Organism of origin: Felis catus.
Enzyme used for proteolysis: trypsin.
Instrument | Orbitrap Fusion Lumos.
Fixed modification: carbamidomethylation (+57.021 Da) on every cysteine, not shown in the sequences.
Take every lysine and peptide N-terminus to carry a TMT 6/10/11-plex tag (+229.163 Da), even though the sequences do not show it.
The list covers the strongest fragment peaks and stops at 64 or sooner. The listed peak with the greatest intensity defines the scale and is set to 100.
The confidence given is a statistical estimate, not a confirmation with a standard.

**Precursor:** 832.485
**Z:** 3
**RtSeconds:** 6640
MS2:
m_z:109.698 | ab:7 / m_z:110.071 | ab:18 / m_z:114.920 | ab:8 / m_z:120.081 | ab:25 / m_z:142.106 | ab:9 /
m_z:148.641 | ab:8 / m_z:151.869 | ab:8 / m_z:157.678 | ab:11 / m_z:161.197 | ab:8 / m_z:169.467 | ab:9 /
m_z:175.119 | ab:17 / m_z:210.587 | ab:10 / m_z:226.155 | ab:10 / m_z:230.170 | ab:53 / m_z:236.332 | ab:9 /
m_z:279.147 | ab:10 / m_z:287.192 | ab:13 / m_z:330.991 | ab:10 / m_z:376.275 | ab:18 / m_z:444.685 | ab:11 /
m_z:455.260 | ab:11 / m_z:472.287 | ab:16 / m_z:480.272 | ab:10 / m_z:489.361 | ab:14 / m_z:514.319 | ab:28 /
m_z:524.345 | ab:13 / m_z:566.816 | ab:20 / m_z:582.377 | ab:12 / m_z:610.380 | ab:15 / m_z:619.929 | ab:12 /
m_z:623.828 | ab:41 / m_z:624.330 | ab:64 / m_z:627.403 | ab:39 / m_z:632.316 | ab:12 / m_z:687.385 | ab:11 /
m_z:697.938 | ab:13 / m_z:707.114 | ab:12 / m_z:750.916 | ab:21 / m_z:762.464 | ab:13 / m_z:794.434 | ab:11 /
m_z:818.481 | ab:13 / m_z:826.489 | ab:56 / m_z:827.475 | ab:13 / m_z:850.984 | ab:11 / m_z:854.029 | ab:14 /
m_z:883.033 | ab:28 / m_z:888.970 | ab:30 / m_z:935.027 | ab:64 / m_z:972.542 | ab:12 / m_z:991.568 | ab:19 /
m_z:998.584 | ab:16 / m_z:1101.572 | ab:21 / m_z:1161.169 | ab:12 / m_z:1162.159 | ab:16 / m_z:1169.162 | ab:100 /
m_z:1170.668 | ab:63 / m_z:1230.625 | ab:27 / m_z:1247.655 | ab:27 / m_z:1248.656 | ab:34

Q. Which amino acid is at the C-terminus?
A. R (arginine).

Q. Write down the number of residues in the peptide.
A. 18 amino acid residues.

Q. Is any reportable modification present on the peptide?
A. No reportable modification.

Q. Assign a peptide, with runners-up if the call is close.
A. GQVLPALKEEQLVCPVTR (almost certain)

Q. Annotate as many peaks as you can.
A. y1 = 175.12, cleaved tag = 230.17, b1 = 287.19, y4-NH3 = 455.26, y4 = 472.29, b3 = 514.32, b4-NH3 = 610.38, b4 = 627.40, y5 = 632.32, b9++ = 697.94, b10++ = 762.46, y11++ = 794.43, b11++ = 826.49, y12++ = 850.98, b12++ = 883.03, y14++ = 935.03, y15++ = 991.57, y9 = 1101.57, b17++ = 1161.17, y10 = 1230.63

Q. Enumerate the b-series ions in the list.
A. b1, b3, b4, b9, b10, b11, b12 and b17.

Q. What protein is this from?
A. Carboxypeptidase N subunit 2 (CPN2, A0ABI7ZCT4), residues 446 to 463.

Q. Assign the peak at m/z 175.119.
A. m/z: 175.119 | Ion: y1 | Description: the last residue (R), charge 1+